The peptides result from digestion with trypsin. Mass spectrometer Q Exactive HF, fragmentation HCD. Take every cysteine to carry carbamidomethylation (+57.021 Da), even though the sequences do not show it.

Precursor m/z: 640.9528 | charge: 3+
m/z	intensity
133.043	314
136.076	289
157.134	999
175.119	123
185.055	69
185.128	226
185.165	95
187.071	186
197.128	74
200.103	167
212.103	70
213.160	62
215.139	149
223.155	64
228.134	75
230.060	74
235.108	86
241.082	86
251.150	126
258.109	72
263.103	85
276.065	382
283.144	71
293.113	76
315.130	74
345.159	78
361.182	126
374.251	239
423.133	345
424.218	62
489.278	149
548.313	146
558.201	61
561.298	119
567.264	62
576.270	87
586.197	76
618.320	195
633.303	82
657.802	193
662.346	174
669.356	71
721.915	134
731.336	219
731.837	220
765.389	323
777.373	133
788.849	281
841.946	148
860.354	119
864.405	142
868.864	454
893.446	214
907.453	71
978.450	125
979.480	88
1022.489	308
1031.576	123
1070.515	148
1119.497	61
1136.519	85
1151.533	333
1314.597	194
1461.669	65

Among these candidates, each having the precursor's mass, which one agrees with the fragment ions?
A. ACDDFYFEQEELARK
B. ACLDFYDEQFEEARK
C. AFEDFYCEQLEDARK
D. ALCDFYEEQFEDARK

Candidate D.

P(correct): 0.99
Fragment assignments: a2 at 157.134, y13++ at 868.864, internal-CD at 276.065, internal-CDF at 423.133, y9 at 1151.533, y6 at 765.389, imm C(cam) at 133.043, y8 at 1022.489, imm Y at 136.076, y12++ at 788.849, y3 at 374.251, b2 at 185.128, y11++ isotope at 731.837, y11++ at 731.336, y7 at 893.446, y5 at 618.320, y10 at 1314.597, y10++ at 657.802, internal-DA at 187.071, y4 at 489.278, y13-NH3++ at 860.354, y9++ at 576.270, internal-DF-CO at 235.108, internal-DF at 263.103, b3 at 345.159, internal-CDFY at 586.197, internal-YE at 293.113, internal-EQ at 258.109, y11 at 1461.669, y9-H2O++ at 567.264